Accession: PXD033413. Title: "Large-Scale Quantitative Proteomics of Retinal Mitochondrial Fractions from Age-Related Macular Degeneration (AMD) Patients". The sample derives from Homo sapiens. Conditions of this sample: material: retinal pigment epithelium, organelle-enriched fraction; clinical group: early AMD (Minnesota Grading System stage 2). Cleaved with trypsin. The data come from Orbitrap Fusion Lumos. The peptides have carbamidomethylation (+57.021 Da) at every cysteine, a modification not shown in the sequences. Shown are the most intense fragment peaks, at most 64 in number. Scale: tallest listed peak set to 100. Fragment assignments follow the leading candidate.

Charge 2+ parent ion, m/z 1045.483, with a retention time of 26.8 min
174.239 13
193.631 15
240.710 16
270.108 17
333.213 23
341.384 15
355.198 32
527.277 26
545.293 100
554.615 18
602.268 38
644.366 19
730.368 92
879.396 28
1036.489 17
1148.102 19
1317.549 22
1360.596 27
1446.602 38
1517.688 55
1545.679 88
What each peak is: no ion series assigned
Ranked matches: no confident match